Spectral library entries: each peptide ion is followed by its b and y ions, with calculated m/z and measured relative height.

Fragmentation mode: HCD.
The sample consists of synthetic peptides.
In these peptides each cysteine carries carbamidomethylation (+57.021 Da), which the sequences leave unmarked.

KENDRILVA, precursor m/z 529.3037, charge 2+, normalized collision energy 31
  189.123 <230> [y2]
  258.145 <60> [b2]
  302.207 <20> [y3]
  322.162 <90> [b5^2]
  372.188 <20> [b3]
  378.704 <170> [b6^2]
  435.246 <999> [b7^2]
  484.780 <909> [b8^2]
  487.215 <70> [b4]
  571.393 <140> [y5]
  643.316 <80> [b5]
  686.420 <80> [y6]
  756.400 <100> [b6]
  800.462 <639> [y7]
  869.484 <340> [b7]
  929.505 <849> [y8]
  968.552 <40> [b8]

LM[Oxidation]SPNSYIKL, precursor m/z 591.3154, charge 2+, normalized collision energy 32
  132.102 <40> [y1]
  260.197 <330> [y2]
  261.127 <430> [b2]
  348.159 <150> [b3]
  373.281 <60> [y3]
  417.740 <70> [y7^2]
  525.768 <70> [b9^2]
  534.773 <50> [y9^2]
  536.344 <60> [y4]
  623.376 <50> [y5]
  646.286 <30> [b6]
  737.419 <70> [y6]
  809.350 <60> [b7]
  834.472 <460> [y7]
  921.504 <999> [y8]
  1068.539 <120> [y9]

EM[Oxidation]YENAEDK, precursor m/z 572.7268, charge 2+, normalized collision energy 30
  147.113 <220> [y1]
  262.140 <260> [y2]
  277.085 <130> [b2]
  391.182 <110> [y3]
  434.688 <120> [y7^2]
  462.219 <230> [y4]
  576.262 <460> [y5]
  705.305 <380> [y6]
  868.368 <999> [y7]

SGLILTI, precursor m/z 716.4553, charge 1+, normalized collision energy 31
  233.150 <160> [y2]
  258.145 <999> [b3]
  346.234 <80> [y3]
  371.229 <649> [b4]
  484.313 <110> [b5]
  585.361 <90> [b6]

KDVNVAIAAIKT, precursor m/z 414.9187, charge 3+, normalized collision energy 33
  120.066 <81> [y1]
  216.644 <13> [y4^2]
  229.124 <27> [b4^2]
  244.129 <108> [b2]
  248.160 <769> [y2]
  252.163 <13> [y5^2]
  278.658 <27> [b5^2]
  308.705 <27> [y6^2]
  314.177 <54> [b6^2]
  343.198 <148> [b3]
  361.245 <189> [y3]
  432.282 <297> [y4]
  457.241 <486> [b4]
  503.319 <553> [y5]
  556.309 <999> [b5]
  616.403 <229> [y6]
  627.346 <567> [b6]
  687.440 <27> [y7]
  740.430 <108> [b7]
  811.467 <27> [b8]

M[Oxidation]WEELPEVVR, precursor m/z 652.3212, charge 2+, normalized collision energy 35
  175.119 <180> [y1]
  274.187 <40> [y2]
  300.179 <50> [y5^2]
  334.122 <290> [b2]
  373.256 <120> [y3]
  463.165 <210> [b3]
  502.298 <50> [y4]
  592.207 <90> [b4]
  599.351 <999> [y5]
  712.435 <410> [y6]
  841.478 <599> [y7]
  970.520 <849> [y8]
  1156.600 <160> [y9]

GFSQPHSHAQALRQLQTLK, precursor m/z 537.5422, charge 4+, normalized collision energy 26
  147.113 <30> [y1]
  205.097 <100> [b2]
  292.129 <20> [b3]
  498.623 <10> [y13^3]
  544.309 <40> [y14^3]
  576.660 <599> [y15^3]
  619.346 <20> [y16^3]
  629.991 <10> [b17^3]
  635.385 <30> [y11^2]
  648.357 <999> [y17^3]
  703.915 <20> [y12^2]
  747.431 <60> [y13^2]
  815.960 <20> [y14^2]
  864.487 <130> [y15^2]